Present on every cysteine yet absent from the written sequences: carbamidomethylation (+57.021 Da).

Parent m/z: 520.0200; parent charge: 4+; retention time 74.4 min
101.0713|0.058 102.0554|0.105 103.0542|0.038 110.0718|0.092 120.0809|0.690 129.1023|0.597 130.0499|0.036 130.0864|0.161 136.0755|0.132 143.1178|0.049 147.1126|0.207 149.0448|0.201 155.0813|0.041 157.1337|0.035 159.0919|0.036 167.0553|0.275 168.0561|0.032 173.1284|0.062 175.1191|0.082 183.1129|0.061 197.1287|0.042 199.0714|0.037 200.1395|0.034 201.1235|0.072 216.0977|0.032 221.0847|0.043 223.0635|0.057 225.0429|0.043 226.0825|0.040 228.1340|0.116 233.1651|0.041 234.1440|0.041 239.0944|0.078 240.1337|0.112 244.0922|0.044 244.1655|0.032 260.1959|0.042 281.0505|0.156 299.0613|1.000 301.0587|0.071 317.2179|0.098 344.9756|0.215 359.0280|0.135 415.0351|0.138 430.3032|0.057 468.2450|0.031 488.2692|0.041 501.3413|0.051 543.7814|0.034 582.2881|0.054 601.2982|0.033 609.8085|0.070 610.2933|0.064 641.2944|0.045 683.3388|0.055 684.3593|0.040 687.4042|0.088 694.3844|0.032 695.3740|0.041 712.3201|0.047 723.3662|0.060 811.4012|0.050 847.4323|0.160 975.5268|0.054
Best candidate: QKVENLFNEKCGEALGLK (probable)
Modifications: only the fixed ones
Monoisotopic mass: 2076.0674 Da
Error: -7.9 ppm
Bond coverage: 10 of 17
Organism: Homo sapiens
Labelled peaks:
ion	m/z
a1	101.07
immonium E	102.06
b2-H2O 2+	120.08
y1-H2O	129.10
y1-NH3	130.09
y1	147.11
b2-NH3	240.13
y2	260.20
y3	317.22
y4	430.30
b4-NH3	468.25
y9 2+	488.27
y5	501.34
y10-H2O 2+	543.78
b5-NH3	582.29
y11-NH3 2+	601.30
y11 2+	609.81
y12 2+	683.34
y7	687.40
b6-H2O	694.38
b6-NH3	695.37
y8	847.43
y9	975.53

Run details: organism=Homo sapiens. Experimental condition: material: peripheral blood mononuclear cells; treatment: untreated control; extract: nuclear proteins; method: Q Exactive LC-MS/MS. Proteins were subjected to digestion with trypsin. MS2 fragmentation method: HCD.